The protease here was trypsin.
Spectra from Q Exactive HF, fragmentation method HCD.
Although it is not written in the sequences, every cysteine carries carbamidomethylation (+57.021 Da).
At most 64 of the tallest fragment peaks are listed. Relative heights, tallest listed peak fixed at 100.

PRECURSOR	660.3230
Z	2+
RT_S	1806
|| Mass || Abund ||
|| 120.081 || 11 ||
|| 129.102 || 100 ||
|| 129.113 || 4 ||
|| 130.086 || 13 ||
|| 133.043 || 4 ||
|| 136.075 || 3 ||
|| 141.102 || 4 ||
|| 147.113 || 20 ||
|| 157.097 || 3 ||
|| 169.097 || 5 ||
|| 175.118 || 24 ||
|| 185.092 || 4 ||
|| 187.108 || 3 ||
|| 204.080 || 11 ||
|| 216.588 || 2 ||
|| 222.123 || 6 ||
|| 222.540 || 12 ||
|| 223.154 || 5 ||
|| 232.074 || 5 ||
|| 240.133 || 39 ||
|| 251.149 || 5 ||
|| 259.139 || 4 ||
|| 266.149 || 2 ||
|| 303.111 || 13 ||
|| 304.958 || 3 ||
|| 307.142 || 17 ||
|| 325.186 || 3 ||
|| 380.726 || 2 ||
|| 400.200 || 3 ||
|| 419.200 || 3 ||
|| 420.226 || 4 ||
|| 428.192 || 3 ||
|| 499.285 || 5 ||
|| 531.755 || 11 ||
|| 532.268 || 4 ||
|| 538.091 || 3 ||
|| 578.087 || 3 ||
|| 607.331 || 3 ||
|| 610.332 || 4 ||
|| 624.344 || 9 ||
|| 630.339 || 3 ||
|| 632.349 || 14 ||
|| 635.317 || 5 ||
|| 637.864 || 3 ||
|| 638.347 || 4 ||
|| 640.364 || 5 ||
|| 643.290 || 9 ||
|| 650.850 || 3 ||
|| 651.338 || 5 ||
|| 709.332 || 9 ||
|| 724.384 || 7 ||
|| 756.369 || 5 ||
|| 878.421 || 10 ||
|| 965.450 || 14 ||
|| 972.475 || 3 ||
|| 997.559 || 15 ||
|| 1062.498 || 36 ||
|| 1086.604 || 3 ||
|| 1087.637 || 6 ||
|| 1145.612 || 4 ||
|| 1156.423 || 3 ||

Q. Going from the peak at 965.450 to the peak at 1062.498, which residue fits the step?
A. The step is 97.048; proline (P) has residue mass 97.053 and matches it.

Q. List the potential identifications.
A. EKPSGWSQICK
Estimated confidence: confident, 99%
Runners-up: nothing close

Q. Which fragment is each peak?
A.
m/z 129.102: y1-H2O
m/z 240.133: b2-H2O
m/z 1062.498: y9
m/z 147.113: y1
m/z 307.142: y2
m/z 965.450: y8
m/z 130.086: y1-NH3
m/z 531.755: y9²⁺
m/z 878.421: y7
m/z 635.317: y5
m/z 133.043: imm. C(cam)
m/z 420.226: y3
m/z 428.192: internal PSGW

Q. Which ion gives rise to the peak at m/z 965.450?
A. Peak at m/z 965.450, assigned y8: the last 8 residues (SGWSQICK), charge 1+.

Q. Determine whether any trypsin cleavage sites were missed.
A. Zero missed sites.